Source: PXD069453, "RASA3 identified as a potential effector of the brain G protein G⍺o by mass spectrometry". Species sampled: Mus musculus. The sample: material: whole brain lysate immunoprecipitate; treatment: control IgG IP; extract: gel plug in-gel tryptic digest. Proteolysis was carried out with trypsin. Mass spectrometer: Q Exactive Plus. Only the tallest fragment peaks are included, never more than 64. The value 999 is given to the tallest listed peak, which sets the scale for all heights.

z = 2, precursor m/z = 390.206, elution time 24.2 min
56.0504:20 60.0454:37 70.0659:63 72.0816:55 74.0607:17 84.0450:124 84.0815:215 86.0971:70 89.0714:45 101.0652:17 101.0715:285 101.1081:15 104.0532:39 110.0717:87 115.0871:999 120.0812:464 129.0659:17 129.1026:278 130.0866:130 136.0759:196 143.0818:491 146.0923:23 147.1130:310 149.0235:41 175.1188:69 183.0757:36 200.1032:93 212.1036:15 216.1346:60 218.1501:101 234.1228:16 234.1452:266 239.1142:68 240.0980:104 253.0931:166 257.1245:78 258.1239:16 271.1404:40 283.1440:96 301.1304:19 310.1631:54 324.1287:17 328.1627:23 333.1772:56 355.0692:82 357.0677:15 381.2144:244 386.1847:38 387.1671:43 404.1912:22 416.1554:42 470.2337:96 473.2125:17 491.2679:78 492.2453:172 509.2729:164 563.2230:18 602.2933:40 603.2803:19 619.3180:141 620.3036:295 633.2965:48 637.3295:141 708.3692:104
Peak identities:
- y1, 147.1130
- y2, 234.1452
- y3, 381.2144
- y4, 509.2729
- y5, 637.3295
- y6, 708.3692
- b2, 143.0818
- b3, 271.1404
- b6, 633.2965
- y1-18, 129.1026
- y1-17, 130.0866
- y2-18, 216.1346
- y4-17, 492.2453
- y5-18, 619.3180
- y5-17, 620.3036
- y5-18(2+), 310.1631
- a2, 115.0871
- internal-AQ, 200.1032
- internal-QQ, 257.1245
- internal-AQQ, 328.1627
- internal-QQF, 404.1912
- imm. S, 60.0454
- imm. Q-17, 84.0450
- imm. K-17, 84.0815
- imm. Q, 101.0715
- imm. K, 101.1081
- imm. F, 120.0812
Putative peptide: AAQQFSK
Match probability: 0.99
Elemental formula: C34H54N10O11
Matched intensity: 73%
Bonds covered: 6 of 6
From protein: Unconventional myosin-XVIIIa (Myo18a, Q9JMH9)
Observed mass: 778.397 Da
Stretches of unproven order: none